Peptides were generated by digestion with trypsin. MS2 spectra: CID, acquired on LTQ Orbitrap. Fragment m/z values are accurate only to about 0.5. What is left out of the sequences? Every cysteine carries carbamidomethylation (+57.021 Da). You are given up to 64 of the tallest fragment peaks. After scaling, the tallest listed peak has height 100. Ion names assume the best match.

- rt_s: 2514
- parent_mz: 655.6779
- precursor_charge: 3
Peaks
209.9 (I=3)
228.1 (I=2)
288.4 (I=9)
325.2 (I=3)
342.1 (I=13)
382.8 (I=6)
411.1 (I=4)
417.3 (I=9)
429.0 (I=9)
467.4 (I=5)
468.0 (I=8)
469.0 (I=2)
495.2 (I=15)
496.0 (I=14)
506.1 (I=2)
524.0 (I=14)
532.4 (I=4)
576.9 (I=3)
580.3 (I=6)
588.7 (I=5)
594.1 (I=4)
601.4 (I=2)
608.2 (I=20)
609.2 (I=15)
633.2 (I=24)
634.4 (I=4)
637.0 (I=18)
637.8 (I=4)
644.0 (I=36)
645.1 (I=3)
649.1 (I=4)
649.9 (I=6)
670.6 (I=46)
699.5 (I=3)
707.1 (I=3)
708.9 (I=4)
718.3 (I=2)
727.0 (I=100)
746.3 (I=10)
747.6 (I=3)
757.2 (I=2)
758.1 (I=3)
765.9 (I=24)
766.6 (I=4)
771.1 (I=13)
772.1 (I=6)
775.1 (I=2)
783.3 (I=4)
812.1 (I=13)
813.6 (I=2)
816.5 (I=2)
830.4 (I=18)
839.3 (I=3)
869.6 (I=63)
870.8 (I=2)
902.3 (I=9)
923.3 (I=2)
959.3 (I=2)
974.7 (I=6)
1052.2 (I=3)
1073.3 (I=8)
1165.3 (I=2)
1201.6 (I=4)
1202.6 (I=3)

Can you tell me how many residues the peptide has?
It contains 17 residues.

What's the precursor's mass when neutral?
It comes to 1964.012 Da, via (m/z − 1.00728) × 3.

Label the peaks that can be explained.
y_2 (288.4), y_3 (417.3), y_4 (532.4), y_5 (633.2), y_6 (746.3), y_11^2 (670.6), y_12^2 (727.0), y_14^2 (812.1), y_15^2 (869.6), b_2 (228.1), b_3-H2O (325.2), b_6-H2O (608.2), b_8-H2O (902.3), b_11-H2O (1201.6), b_14-H2O^2 (765.9), b_15-H2O^2 (830.4), b_5-H2O or y_8^2 (495.2), y_5 isotope (634.4)

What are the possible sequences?
1. QVDGIIYMGNKITDELR: 99%

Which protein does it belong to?
Catabolite control protein A (C8U37_109115, A0A2T5IKK2), residues 119 to 135.

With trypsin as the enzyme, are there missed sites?
Missed sites: 1, after K11.

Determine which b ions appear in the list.
b2.

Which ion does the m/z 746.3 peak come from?
Ion: y_6. m/z: 746.3. Corresponds to the last 6 residues (ITDELR), charge 1+.